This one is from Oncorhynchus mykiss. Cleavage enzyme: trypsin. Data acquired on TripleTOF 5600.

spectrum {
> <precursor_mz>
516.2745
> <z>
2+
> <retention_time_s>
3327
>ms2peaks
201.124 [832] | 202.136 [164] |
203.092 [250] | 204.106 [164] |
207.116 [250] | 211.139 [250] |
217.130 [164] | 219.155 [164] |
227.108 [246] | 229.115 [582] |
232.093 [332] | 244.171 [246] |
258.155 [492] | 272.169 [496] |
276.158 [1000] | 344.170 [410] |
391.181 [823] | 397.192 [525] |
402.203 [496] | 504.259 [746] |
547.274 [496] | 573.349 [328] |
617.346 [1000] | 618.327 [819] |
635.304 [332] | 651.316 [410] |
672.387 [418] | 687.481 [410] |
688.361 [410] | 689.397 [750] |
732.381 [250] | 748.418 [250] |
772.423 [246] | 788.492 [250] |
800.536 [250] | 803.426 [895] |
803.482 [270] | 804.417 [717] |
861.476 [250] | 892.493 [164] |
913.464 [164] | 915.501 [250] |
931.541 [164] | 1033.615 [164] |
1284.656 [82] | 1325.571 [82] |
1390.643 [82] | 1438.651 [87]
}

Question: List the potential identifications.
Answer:
- EVWLIDEK, very high

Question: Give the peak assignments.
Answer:
- y2, 276.158
- y3, 391.181
- y4, 504.259
- y5, 617.346
- y6, 803.426
- b2, 229.115
- b3-18, 397.192
- a2, 201.124

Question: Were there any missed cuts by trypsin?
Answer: Count: 0.